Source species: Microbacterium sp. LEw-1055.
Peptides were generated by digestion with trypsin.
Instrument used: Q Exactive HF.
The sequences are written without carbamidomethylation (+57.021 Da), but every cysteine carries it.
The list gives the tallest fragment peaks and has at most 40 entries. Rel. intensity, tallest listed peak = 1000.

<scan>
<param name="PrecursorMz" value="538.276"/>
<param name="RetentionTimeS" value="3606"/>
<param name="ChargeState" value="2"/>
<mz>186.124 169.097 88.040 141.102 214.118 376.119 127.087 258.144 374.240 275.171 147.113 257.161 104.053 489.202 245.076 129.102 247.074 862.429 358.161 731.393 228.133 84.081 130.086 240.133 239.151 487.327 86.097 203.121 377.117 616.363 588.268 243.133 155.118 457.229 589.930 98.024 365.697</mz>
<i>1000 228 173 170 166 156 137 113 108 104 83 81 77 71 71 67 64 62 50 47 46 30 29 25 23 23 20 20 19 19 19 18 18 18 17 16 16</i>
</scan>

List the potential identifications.
NVMDEIVQK
How sure: near certain

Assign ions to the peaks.
186.124 → a2
88.040 → imm(D)
214.118 → b2
376.119 → int MDE
258.144 → y2-17
374.240 → y3
275.171 → y2
147.113 → y1
257.161 → y2-18
104.053 → imm(M)
489.202 → int MDEI
245.076 → int DE
129.102 → y1-18
247.074 → int MD
862.429 → y7
358.161 → int DEI
731.393 → y6
228.133 → int VQ
84.081 → imm(K-17)
130.086 → y1-17
487.327 → y4
86.097 → imm(L/I)
616.363 → y5
243.133 → int EI
457.229 → int DEIV

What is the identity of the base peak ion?
m/z 186.124 = a2; the first 2 residues (NV), charge 1+, minus CO.